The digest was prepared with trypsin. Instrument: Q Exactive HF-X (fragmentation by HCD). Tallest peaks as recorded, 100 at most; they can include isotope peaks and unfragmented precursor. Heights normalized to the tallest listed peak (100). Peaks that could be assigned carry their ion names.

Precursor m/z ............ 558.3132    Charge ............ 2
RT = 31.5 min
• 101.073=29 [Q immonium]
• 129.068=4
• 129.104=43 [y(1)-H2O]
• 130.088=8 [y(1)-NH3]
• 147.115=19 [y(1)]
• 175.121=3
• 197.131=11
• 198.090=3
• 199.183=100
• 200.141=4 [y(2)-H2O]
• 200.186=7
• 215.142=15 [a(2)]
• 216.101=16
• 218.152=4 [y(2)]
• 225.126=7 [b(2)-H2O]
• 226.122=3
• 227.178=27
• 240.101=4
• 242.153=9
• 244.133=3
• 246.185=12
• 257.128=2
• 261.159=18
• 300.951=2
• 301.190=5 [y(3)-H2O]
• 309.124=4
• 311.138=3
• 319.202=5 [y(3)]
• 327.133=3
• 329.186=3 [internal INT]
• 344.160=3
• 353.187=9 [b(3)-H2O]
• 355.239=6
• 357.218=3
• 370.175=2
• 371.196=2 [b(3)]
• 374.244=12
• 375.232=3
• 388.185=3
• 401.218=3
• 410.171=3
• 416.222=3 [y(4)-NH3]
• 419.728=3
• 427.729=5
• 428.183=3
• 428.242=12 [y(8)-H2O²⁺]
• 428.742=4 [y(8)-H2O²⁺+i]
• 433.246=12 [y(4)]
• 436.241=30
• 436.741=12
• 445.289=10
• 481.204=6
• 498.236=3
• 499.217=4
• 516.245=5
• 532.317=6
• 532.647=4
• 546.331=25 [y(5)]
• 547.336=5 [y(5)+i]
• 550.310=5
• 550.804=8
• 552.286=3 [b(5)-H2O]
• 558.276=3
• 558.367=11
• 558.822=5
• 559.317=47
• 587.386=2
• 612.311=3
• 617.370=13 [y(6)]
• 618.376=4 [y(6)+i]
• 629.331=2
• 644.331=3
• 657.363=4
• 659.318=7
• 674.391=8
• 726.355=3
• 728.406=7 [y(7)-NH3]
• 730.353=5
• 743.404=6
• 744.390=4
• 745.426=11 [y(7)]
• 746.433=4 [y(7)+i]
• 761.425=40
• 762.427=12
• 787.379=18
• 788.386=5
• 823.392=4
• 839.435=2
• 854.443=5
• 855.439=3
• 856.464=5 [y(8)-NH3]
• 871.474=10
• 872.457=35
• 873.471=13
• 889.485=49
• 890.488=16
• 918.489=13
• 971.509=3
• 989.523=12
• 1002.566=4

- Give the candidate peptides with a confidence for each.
    ELQQAINTAK: very high

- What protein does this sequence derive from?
  DNA primase (dnaG, A0AB35FZS7, Leuconostoc gelidum), residues 581 to 590 (shared; other genes: 1).